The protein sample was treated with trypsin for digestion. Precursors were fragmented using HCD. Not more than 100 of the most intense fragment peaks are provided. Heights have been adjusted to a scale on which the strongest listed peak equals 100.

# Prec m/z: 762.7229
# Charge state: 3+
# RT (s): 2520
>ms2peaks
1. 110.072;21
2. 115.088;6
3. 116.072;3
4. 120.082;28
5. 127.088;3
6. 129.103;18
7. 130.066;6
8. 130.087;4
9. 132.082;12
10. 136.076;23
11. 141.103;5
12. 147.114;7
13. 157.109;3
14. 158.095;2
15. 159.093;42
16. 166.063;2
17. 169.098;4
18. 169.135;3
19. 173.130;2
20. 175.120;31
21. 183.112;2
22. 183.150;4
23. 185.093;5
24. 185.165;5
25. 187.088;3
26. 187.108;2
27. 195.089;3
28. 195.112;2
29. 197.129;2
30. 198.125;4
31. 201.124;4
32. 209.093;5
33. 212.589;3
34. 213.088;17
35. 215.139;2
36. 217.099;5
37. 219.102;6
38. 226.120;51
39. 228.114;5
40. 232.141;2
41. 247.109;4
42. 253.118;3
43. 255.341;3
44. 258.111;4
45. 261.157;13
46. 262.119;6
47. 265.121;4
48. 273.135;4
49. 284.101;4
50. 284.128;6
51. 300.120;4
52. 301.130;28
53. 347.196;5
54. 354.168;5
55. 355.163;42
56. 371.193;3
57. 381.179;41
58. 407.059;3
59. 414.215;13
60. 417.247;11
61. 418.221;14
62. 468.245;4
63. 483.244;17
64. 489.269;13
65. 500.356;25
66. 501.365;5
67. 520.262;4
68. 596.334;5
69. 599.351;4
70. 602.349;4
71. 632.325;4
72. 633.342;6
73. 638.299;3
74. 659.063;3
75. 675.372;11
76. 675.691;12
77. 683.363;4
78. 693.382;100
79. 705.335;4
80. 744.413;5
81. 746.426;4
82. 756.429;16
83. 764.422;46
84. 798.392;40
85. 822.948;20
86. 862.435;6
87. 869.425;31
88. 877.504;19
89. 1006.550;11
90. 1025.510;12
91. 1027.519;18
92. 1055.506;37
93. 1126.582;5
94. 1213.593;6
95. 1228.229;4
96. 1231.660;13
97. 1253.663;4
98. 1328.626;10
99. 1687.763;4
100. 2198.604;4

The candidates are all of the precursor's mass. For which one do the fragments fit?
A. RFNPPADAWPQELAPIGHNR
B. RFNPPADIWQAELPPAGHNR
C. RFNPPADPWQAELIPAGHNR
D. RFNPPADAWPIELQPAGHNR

Best fit: A
Matched b and y ions by option: 15 for A, 5 for B, 9 for C and 8 for D.

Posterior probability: 0.99
Fragment ions: 693.382 -> y6, 226.120 -> int. PQ, 764.422 -> y7, 159.093 -> immonium W, 355.163 -> int. PQE, 381.179 -> int. PPAD, 798.392 -> b7, 1055.506 -> b9, 869.425 -> b8, 175.120 -> y1, 120.082 -> immonium F, 110.072 -> immonium H, 877.504 -> y8, 1027.519 -> a9, 483.244 -> y4, 418.221 -> b3, 1231.660 -> y11, 1006.550 -> y9, 262.119 -> int. FN, 347.196 -> y6^2, 141.103 -> int. PA-CO, 596.334 -> y5, 683.363 -> b6, 198.125 -> int. PQ-CO, 169.098 -> int. PA, 705.335 -> b12^2, 468.245 -> int. PQEL, 258.111 -> int. QE, 371.193 -> int. QEL, 638.299 -> int. PPADAW, 195.089 -> int. GH, 157.109 -> y1-H2O, 195.112 -> int. PP, 158.095 -> y1-NH3